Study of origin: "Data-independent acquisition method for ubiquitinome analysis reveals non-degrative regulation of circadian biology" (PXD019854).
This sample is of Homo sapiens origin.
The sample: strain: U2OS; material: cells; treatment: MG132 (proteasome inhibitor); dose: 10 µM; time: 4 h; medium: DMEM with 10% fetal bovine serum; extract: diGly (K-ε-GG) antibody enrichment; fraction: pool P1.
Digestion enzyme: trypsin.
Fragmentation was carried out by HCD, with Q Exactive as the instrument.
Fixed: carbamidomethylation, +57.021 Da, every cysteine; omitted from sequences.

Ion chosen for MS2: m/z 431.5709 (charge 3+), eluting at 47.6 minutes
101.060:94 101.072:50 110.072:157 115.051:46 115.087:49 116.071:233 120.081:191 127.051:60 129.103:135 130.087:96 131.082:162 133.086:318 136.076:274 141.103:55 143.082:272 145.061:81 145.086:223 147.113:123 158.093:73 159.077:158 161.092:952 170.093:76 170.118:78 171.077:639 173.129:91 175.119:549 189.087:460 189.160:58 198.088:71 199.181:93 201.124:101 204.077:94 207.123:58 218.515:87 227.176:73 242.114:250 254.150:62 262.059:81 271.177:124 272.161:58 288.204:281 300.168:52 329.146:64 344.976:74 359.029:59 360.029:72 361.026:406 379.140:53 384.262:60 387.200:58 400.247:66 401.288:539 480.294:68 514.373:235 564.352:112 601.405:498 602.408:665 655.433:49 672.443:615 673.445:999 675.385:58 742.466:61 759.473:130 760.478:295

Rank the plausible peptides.
K(+114.04)GSVDQYLLR
How sure: 0.99

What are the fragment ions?
- imm(Q), 101.072
- imm(Y), 136.076
- y1-NH3, 158.093
- y1, 175.119
- y2-NH3, 271.177
- y2, 288.204
- b2, 300.168
- y3-NH3, 384.262
- b3, 387.200
- y3, 401.288
- y4, 564.352
- y5-NH3, 675.385
Likely interfering peptide: TSASIILR, 2+, precursor 430.76. Ions: b2 189.087, y4 514.373, y5 601.405, y6 672.443, y7 759.473